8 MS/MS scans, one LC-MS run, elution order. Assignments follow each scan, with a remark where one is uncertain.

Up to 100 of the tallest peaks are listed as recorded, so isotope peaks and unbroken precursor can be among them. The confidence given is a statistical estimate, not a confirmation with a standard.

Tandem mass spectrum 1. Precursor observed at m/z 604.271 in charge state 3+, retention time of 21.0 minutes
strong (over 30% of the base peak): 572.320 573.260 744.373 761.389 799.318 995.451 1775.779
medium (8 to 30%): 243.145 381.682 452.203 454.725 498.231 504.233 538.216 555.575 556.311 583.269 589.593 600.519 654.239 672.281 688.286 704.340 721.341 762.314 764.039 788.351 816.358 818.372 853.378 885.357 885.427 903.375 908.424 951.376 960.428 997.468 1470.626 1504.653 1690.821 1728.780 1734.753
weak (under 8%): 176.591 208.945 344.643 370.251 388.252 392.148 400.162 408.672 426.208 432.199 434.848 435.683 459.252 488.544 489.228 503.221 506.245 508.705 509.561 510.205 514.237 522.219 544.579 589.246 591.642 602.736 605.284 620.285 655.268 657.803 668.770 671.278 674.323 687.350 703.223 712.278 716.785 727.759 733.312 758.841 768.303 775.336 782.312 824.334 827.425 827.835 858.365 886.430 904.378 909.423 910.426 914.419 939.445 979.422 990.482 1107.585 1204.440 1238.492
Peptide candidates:
1. NKSNEDQSM[+15.9949]GNW[+15.9949]QIK, 75%
Measured neutral mass: 1809.791 Da
Assignments:
388.252: y3 +QIK
761.389: y6 +GNW[+15.9949]
908.424: y7 +M[+15.9949]
995.451: y8 +S
498.231: y8^2
243.145: b2 +NK
573.260: b5 +SNE
688.286: b6 +D
344.643: b6^2
408.672: b7^2 +Q
903.375: b8 +S
712.278: b12^2
572.320: y4-H2O
687.350: y5-NH3
744.373: y6-NH3
489.228: y8-H2O^2
1504.653: y13-CH4SO
426.208: b4-H2O
799.318: b7-NH3
400.162: b7-NH3^2
885.357: b8-H2O
1204.440: b11-NH3
824.334: b14-NH3^2
904.378: b8 13C
909.423: y7 13C
910.426: y7 13C2

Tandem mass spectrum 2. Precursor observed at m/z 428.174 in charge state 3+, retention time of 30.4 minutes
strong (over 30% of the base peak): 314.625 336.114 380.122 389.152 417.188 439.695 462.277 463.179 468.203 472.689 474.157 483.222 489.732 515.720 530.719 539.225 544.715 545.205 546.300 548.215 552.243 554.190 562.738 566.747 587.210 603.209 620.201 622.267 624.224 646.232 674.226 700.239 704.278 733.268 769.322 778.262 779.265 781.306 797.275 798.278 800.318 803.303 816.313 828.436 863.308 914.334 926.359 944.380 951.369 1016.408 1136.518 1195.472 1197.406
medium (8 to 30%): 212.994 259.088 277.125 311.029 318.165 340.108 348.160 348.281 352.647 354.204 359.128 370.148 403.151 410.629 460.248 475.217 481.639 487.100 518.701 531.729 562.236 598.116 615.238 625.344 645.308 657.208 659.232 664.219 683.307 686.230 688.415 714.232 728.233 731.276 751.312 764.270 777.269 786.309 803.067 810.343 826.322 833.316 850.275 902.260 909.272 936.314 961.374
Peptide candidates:
1. SAYQEAM[+15.9949]DISK with an aluminium ion in place of three protons (+23.958 Da) (unlocalised), 35%
Measured neutral mass: 1281.500 Da
Assignments:
704.278: y6
352.647: y6^2
833.316: y7 +E
961.374: y8 +Q
562.738: y9^2 +Y
1195.472: y10 +A
936.314: b8
468.203: y4-H2O
615.238: y5-H2O
769.322: y7-CH4SO
816.313: y7-NH3
472.689: y8-NH3^2

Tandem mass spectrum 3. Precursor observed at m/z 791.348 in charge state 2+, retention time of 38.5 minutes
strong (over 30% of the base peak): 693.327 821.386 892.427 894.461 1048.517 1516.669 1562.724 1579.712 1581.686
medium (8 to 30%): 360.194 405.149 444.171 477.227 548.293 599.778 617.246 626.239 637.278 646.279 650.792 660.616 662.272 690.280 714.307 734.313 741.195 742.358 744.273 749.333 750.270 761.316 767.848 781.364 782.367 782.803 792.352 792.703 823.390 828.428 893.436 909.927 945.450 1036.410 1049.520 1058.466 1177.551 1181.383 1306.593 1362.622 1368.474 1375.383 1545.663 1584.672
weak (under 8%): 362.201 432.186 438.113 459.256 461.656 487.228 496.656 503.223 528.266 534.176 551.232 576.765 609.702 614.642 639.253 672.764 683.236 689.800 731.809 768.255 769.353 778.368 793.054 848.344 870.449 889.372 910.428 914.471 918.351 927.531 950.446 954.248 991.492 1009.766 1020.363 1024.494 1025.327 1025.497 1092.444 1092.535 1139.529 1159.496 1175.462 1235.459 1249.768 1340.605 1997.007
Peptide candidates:
1. GW[+31.9898]EEGVAQM[+15.9949]SVGQR, 85%
Calculated monoisotopic mass: 1580.6889 Da
Measured neutral mass: 1580.681 Da
Order not fixed by the main ion series: G1-W2, G12-R14
Assignments:
360.194: y3 +GQR
459.256: y4 +V
693.327: y6 +M[+15.9949]S
821.386: y7 +Q
892.427: y8 +A
991.492: y9 +V
1048.517: y10 +G
1177.551: y11 +E
1306.593: y12 +E
534.176: b4
690.280: b6 +GV
761.316: b7 +A
889.372: b8 +Q
1036.410: b9 +M[+15.9949]
828.428: y8-CH4SO
662.272: a6
1581.686: parent
893.436: y8 13C
1049.520: y10 13C

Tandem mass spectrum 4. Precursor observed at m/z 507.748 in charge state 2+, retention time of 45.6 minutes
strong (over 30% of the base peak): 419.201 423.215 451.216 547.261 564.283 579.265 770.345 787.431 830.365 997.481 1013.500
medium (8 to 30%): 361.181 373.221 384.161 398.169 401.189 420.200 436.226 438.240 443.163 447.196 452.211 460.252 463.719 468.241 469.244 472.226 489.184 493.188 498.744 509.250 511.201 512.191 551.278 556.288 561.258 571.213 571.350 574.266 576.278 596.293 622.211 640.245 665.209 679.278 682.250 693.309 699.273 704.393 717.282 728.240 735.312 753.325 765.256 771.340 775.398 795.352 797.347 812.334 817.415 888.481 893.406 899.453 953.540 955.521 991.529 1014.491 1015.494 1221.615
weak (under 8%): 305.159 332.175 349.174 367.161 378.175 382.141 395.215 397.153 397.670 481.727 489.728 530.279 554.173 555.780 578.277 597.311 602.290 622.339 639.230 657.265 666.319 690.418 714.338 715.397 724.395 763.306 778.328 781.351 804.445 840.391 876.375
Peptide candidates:
1. AILEQNFR with an aluminium ion in place of three protons (+23.958 Da) (unlocalised), 90%
Measured neutral mass: 1013.481 Da
Assignments:
436.226: y3 +NFR
564.283: y4 +Q
717.282: y5 +E[+23.9581]
830.365: y6 +L
472.226: y7^2 +I
579.265: b5
693.309: b6 +N
305.159: y2-NH3
419.201: y3-NH3
547.261: y4-NH3
699.273: y5-H2O
463.719: y7-NH3^2
561.258: b5-H2O
498.744: parent-H2O^2
1014.491: parent
420.200: y3-NH3 13C
1015.494: parent 13C

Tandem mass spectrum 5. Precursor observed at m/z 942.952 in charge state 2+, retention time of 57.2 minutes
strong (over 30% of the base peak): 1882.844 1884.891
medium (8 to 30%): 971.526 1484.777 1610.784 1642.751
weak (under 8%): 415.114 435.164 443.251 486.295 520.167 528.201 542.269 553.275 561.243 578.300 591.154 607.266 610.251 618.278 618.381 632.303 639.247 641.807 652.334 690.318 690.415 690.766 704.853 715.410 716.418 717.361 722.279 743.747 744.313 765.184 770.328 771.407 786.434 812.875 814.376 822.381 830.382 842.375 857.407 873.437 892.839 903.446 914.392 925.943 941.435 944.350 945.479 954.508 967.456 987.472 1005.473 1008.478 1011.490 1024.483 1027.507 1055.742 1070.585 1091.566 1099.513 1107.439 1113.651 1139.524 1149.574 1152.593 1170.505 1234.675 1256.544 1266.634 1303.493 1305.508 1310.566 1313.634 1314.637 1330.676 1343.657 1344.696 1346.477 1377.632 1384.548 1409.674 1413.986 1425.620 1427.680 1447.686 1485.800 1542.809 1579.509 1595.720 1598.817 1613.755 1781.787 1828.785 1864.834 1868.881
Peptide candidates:
1. NGN[+0.9840]GGPGPYVGQAGTATLPR, 50%
2. N[+0.9840]GNGGPGPYVGQAGTATLPR, 35%
Measured neutral mass: 1883.889 Da
Assignments for the first candidate:
486.295: y4
715.410: y7 +GTA
786.434: y8 +A
971.526: y10 +GQ
1070.585: y11 +V
1330.676: y13 +PY
1484.777: y15 +PG
771.407: y16^2 +G
1598.817: y17 +G
914.392: b10
1170.505: b13 +GQA
1613.755: b18
954.508: y10-NH3
1310.566: b15-H2O
1595.720: b18-H2O
716.418: y7 13C

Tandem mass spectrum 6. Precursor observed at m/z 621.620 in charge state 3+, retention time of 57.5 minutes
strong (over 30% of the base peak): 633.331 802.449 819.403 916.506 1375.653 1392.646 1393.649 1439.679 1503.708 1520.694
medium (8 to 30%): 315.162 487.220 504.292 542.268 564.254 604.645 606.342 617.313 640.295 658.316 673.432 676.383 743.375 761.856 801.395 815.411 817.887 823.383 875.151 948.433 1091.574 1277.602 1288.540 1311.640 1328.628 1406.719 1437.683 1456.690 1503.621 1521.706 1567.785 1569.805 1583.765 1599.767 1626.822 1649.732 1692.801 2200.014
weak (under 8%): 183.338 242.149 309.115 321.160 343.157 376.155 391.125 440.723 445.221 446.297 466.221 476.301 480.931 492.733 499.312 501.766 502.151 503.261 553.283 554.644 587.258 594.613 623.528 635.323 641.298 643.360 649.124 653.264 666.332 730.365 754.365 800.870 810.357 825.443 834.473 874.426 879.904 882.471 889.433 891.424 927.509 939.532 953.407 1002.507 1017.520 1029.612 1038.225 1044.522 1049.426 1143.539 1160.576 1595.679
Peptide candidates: unidentified
Measured neutral mass: 1861.838 Da

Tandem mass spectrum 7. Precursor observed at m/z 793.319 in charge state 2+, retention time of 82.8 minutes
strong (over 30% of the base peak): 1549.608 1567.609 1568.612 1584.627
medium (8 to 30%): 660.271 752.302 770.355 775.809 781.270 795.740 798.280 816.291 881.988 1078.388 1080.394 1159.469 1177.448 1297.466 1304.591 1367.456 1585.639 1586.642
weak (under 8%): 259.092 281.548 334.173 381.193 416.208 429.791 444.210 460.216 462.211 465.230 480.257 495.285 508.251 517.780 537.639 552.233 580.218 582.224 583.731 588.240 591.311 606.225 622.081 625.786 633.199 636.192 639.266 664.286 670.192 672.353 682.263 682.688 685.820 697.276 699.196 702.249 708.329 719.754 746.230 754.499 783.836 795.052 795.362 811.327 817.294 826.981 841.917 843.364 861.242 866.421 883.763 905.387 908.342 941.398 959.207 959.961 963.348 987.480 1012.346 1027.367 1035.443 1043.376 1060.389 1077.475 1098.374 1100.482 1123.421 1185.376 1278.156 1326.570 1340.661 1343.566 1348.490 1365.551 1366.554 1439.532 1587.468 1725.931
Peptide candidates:
1. GFGFVDFNSEEDAK + an aluminium ion in place of three protons (+23.958 Da) (site open), 90%
Measured neutral mass: 1584.623 Da
Assignments:
702.249: y6
816.291: y7 +N
963.348: y8 +F
1078.388: y9 +D
1177.448: y10 +V
508.251: b5
770.355: b7 +DF
1100.482: b10 +NSE
1439.532: b13 +ED[+23.9581]A
798.280: y7-H2O
1060.389: y9-H2O
1159.469: y10-H2O
580.218: y10-H2O^2
682.263: y12-H2O^2
480.257: a5
1585.639: parent
817.294: y7 13C
1586.642: parent 13C

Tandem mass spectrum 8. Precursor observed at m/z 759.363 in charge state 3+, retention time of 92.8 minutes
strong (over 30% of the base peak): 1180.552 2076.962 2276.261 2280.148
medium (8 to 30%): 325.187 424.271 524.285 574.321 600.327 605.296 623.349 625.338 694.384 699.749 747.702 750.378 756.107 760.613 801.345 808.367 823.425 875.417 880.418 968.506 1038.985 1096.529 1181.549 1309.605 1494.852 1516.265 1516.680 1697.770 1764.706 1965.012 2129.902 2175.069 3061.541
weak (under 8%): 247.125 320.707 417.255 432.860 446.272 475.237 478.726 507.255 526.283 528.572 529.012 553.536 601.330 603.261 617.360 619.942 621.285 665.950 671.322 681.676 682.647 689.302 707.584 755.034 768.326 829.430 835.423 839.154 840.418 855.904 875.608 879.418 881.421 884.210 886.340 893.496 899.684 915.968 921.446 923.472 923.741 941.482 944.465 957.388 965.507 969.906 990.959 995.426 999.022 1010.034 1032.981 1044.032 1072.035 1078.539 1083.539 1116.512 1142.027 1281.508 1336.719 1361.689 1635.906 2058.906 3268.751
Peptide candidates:
1. AQPVQVAEGSEPDGFW[+3.9949]EALGGK, 25%
Measured neutral mass: 2275.067 Da
Assignments:
574.321: y6
1180.552: y11
1309.605: y12 +E
2076.962: y20
1038.985: y20^2
524.285: b5
623.349: b6 +V
694.384: b7 +A
823.425: b8 +E
1096.529: b11 +GSE
507.255: b5-NH3
325.187: int. QPV
1181.549: y11 13C

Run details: The sample comes from Homo sapiens. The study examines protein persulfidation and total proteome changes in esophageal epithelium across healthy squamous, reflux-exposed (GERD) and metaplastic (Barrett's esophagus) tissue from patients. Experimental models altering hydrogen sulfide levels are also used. Recorded for this sample: material: esophageal biopsy. The digestion used trypsin. The data come from timsTOF Pro 2.